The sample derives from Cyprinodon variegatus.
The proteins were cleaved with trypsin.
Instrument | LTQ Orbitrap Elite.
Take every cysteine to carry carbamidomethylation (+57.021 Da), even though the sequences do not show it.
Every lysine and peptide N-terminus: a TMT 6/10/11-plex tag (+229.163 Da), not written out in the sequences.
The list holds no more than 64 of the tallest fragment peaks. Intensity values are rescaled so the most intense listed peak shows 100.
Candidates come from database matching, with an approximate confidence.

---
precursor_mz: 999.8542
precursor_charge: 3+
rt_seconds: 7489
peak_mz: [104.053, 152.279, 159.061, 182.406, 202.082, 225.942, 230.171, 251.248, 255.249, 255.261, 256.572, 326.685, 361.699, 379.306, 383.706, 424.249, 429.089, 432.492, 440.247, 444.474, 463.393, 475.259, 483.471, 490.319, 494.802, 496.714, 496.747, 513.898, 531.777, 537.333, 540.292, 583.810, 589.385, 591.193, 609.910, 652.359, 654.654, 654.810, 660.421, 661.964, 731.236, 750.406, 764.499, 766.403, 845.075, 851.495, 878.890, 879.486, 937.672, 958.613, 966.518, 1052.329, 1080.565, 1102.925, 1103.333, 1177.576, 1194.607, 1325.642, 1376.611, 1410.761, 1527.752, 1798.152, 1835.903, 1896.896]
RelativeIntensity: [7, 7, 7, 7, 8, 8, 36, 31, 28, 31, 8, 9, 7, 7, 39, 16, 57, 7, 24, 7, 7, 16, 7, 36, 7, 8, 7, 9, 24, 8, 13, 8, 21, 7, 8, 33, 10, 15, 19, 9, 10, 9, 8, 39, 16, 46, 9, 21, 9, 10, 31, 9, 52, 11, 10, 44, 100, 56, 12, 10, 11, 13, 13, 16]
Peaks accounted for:
  1194.61 b9
  1325.64 b10
  1080.57 b8
  851.50 a6
  1177.58 b9-NH3
  383.71 b5^2
  766.40 b5
  230.17 intact tag
  490.32 y2
  652.36 b4
  966.52 b7
  531.78 b8-H2O^2
  440.25 b6^2
  879.49 b6
  589.39 y3
  660.42 y4
  424.25 b2
  654.81 b10-NH3^2
  326.69 b4^2
  202.08 internal SN
  537.33 b3
  104.05 Imm-M
Candidate: GHLDNISNNMLIGAVNSENDAVNK (prob. 99%)
Modified residues: only the fixed ones
Monoisotopic mass: 2996.5391 Da
Explained intensity: 58%
Species: Cyprinodon variegatus
Precursor neutral mass: 2996.541 Da
Order not fixed by the main ion series: G1-H2, L11-D20, N23-K24